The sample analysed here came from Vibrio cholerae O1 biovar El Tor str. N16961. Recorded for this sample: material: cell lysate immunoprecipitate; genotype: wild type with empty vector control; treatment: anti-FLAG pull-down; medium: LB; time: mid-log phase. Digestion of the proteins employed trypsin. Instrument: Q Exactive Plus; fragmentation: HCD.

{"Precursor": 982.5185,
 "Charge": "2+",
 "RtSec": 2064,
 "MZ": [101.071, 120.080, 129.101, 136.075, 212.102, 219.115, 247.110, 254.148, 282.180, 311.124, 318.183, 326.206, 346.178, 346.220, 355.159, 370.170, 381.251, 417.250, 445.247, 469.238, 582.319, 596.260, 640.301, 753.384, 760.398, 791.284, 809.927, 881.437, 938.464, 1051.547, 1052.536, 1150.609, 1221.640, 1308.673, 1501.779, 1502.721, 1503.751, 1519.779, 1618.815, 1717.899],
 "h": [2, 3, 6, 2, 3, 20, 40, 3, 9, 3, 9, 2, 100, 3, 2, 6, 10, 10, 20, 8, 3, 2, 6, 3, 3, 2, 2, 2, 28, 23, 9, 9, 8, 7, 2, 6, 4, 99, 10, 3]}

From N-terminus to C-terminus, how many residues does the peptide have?
It has 19 residues.

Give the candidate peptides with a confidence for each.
{"M(ox)VVVPNSAVIGGAITNYSR": "very strong, 99%"}

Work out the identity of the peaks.
136.075 immonium Y, 212.102 int. PN, 219.115 a2, 247.110 b2, 282.180 b3-CH4SO, 318.183 a3, 346.178 b3, 370.170 int. PNSA, 417.250 a4, 445.247 b4, 469.238 int. PNSAV, 582.319 int. PNSAVI, 640.301 y5, 753.384 y6, 760.398 y15^2, 809.927 y16^2, 881.437 y8, 938.464 y9, 1051.547 y10, 1150.609 y11, 1308.673 y13, 1501.779 y15-H2O, 1519.779 y15, 1717.899 y17